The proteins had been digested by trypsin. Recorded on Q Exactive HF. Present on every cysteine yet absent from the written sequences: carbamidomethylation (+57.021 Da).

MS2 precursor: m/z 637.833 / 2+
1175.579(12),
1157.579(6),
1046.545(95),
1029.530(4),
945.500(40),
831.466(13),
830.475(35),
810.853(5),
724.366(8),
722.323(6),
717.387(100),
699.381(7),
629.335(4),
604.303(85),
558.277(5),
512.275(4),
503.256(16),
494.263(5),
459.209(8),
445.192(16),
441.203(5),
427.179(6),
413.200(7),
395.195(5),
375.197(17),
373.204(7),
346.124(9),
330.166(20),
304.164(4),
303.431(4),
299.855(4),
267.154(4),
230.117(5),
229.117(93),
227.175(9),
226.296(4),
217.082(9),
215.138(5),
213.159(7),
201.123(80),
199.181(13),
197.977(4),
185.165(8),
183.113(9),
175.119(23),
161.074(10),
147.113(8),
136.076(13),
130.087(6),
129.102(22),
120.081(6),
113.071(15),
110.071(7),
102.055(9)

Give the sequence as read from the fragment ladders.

Precursor m/z 637.833 at 2+ works out to 1273.651 Da neutral mass.

For the y series, read from the C-terminus and start from water plus a proton (19.018):
y1 175.119: +156.101 = R
y2 304.164: +129.045 = E
y3 375.197: +71.033 = A
y4 503.256: +128.059 = Q
y5 604.303: +101.047 = T
y6 717.387: +113.084 = L/I
y7 830.475: +113.088 = L/I
y8 945.500: +115.025 = D
y9 1046.545: +101.045 = T
y10 1175.579: +129.034 = E
Subtracting the last y ion from MH+: 99.08 = V

Here is the b series, read from the N-terminus and starting from a proton (1.007):
b2 229.117: +228.110 = a gap that fits D + L/I, or E + V, or M + P (order open)
b3 330.166: +101.049 = T
b4 445.192: +115.026 = D
b5 558.277: +113.085 = L/I

We match the spectrum to VETDILTQAER, calculated mass 1273.651 Da. The masses do not tell L from I, so that choice is not read from the ladders.

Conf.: near certain, 99%
Peak identities: 102.06 (imm. E), 175.12 (y1), 199.18 (internal IL-CO), 201.12 (a2), 215.14 (internal LT), 217.08 (internal TD), 227.18 (internal IL), 229.12 (b2), 304.16 (y2), 330.17 (b3), 346.12 (internal ETD), 375.20 (y3), 427.18 (b4-H2O), 445.19 (b4), 459.21 (internal ETDI), 503.26 (y4), 558.28 (b5), 604.30 (y5), 699.38 (y6-H2O), 717.39 (y6), 830.48 (y7), 945.50 (y8), 1029.53 (y9-NH3), 1046.55 (y9), 1157.58 (y10-H2O), 1175.58 (y10)